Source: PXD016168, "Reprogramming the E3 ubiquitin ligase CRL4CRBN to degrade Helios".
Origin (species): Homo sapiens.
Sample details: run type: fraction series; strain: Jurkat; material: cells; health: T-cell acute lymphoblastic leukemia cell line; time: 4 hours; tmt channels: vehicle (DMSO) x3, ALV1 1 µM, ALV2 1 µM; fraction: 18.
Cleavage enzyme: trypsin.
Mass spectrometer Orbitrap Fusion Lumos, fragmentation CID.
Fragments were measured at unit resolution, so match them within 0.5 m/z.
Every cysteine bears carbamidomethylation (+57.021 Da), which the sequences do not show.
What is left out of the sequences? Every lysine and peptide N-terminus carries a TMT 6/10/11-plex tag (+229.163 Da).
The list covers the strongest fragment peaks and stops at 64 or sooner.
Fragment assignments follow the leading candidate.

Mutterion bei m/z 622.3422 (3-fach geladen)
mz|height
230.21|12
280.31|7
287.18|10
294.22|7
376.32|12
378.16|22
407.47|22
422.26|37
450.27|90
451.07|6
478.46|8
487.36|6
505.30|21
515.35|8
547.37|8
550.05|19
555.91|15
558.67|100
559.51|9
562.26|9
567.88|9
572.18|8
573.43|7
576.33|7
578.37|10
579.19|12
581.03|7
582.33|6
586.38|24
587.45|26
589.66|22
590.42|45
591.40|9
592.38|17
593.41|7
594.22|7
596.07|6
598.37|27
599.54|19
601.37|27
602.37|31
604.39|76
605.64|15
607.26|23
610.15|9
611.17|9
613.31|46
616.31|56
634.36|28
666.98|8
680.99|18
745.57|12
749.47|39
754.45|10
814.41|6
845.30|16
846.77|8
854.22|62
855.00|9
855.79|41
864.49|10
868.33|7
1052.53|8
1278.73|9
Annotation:
y1 +K: 376.32
y2 +E: 505.30
y3 +E: 634.36
y4 +D: 749.47
y5 +D: 864.49
y7 +ST: 1052.53
y9 +PE: 1278.73
b1 +K: 587.45
b1++: 294.22
b3++ +PE: 407.47
b6++ +STD: 558.67
b8++ +DE: 680.99
b9++ +E: 745.57
y2-H2O: 487.36
y8-H2O++: 582.33
b6-H2O++: 550.05
Best hit: KPESTDDEEK (high, 99%)
Calculated mass: 1864.0034 Da
Stretches of unproven order: P2-E3, S4-T5